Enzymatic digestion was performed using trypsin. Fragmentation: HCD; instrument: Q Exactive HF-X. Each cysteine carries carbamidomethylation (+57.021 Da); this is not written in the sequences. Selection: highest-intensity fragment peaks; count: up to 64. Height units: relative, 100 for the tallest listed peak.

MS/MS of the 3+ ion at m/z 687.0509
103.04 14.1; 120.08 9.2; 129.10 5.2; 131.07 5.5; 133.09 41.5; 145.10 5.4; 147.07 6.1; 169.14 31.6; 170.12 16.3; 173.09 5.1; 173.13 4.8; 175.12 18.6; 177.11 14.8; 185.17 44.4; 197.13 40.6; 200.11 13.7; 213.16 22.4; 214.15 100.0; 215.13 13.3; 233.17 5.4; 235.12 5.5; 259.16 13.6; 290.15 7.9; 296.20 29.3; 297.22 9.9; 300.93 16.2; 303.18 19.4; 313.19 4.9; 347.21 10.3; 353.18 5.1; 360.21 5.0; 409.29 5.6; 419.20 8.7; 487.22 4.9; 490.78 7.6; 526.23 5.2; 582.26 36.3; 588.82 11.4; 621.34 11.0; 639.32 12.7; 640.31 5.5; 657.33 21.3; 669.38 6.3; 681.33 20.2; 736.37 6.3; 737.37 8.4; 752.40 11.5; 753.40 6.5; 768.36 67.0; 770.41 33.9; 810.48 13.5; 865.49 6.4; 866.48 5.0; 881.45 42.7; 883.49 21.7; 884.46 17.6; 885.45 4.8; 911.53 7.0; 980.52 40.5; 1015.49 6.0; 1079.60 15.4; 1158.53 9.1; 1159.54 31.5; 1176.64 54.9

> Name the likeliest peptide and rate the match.
TADQAGLIIPVVISVYEDR [99%]

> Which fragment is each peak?
175.12: y1, 290.15: y2, 419.20: y3, 582.26: y4, 681.33: y5, 768.36: y6, 881.45: y7, 980.52: y8, 1176.64: y10, 588.82: y10^2, 173.09: b2, 487.22: b5, 657.33: b7, 770.41: b8, 639.32: b7-H2O, 752.40: b8-H2O, 865.49: b9-H2O, 866.48: b9-NH3, 145.10: a2, 169.14: int PV-CO, 185.17: int VI-CO, 197.13: int PV, 200.11: int QA, 213.16: int VI, 296.20: int PVV, 409.29: int IPVV

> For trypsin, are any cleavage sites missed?
The peptide contains none.

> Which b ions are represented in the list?
b2, b5, b7 and b8.

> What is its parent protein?
Large ribosomal subunit protein uL11 (rplK, A0A4V3J033, Carnobacterium divergens), residues 62 to 80; it is shared, with other genes numbering 1.

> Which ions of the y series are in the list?
y1, y2, y3, y4, y5, y6, y7, y8 and y10.